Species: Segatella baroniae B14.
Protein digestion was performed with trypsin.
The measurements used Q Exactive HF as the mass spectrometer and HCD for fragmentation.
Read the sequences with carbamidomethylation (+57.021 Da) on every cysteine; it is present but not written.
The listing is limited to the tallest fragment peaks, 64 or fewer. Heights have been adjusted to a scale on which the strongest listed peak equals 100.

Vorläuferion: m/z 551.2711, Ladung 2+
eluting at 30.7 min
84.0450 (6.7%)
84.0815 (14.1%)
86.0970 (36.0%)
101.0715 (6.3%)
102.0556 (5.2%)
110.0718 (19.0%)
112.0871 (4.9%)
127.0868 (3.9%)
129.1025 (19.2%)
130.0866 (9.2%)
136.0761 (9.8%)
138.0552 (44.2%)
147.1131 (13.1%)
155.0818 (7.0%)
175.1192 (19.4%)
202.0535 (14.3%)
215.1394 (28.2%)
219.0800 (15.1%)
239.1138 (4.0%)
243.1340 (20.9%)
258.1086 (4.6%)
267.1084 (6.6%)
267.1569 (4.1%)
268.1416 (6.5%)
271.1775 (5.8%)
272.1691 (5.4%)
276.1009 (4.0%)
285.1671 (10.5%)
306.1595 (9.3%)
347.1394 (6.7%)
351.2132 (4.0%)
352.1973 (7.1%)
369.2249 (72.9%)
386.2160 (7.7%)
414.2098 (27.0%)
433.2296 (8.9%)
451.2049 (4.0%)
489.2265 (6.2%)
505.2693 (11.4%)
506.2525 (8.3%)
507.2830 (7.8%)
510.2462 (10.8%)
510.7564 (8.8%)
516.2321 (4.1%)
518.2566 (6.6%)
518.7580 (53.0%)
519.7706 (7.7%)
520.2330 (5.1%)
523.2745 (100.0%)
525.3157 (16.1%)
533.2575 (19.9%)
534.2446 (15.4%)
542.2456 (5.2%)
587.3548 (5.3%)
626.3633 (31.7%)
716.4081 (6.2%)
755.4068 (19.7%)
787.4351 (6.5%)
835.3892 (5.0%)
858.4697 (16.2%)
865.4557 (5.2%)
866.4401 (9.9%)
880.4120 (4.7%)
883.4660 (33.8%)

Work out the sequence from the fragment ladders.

The neutral mass calculated from the precursor m/z 551.2711 and charge 2+ is 1100.528 Da.

y ladder (C-terminus first), start = water + proton (19.018):
y1 175.1192: +156.1014 = R
y2 272.1691: +97.0499 = P
y3 369.2249: +97.0558 = P
y 525.3157: +156.0908 = possibly R, or G + V
y 626.3633: +101.0476 = T
y 755.4068: +129.0435 = E
y 883.4660: +128.0592 = Q
Interval from the last y ion to the full peptide (MH+): 218.07 = possibly A + M(+15.99), or M + S

Beginning at a proton (1.007), read the b ions from the N-terminus:
b2 219.0800: +218.0727 = possibly A + M(+15.99), or M + S
b3 347.1394: +128.0594 = Q

From these steps alone: {218.0727}QET{156.0908}PPR.

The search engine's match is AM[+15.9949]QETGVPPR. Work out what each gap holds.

218.0727: AM[+15.9949], 218.073 by calculation
156.0908: GV, 156.090 by calculation
Whole peptide: calculated 1100.528 Da, measured 1100.528.

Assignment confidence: 99%
Peak annotations: 369.2249 [y3], 883.4660 [y8], 626.3633 [y6], 755.4068 [y7], 175.1192 [y1], 525.3157 [y5], 219.0800 [b2], 866.4401 [y8-17], 433.2296 [y8-18^2], 352.1973 [y3-17], 155.0818 [b2-64], 84.0450 [imm(E-18)], 347.1394 [b3], 101.0715 [imm(Q)], 272.1691 [y2], 102.0556 [imm(E)], 865.4557 [y8-18], 112.0871 [imm(R-17)], 351.2132 [y3-18]